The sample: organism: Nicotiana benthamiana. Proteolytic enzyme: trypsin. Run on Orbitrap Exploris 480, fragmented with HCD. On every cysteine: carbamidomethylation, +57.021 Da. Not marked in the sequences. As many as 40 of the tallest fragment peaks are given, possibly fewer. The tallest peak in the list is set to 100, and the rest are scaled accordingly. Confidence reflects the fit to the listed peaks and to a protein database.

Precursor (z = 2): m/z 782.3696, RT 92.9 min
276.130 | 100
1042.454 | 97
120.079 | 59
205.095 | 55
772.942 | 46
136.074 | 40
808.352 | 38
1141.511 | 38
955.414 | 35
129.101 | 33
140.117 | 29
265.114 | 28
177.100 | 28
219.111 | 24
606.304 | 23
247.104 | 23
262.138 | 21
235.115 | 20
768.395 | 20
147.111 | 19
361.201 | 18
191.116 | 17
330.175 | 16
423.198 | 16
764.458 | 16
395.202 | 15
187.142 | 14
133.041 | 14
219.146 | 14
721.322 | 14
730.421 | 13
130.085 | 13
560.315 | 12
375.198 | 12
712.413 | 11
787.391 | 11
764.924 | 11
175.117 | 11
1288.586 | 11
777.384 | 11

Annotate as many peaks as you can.
147.111 [y1 +K]; 262.138 [y2 +D]; 361.201 [y3 +V]; 606.304 [y6 +SSA]; 721.322 [y7 +D]; 808.352 [y8 +S]; 955.414 [y9 +F]; 1042.454 [y10 +S]; 1141.511 [y11 +V]; 1288.586 [y12 +F]; 205.095 [b2 +GF]; 276.130 [b3 +A]; 423.198 [b4 +F]; 129.101 [y1-H2O]; 130.085 [y1-NH3]; 177.100 [a2]; 395.202 [a4]; 191.116 [int. FA-CO]; 219.111 [int. FA]; 120.079 [imm. F]

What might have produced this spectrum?
1. GFAFVSFSDSSAVDK (confidence 0.99)

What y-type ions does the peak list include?
y1, y2, y3, y6, y7, y8, y9, y10, y11 and y12.

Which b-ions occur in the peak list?
b2, b3 and b4.

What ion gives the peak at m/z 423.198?
The signal at m/z 423.198 corresponds to b4, namely the first 4 residues (GFAF), charge 1+.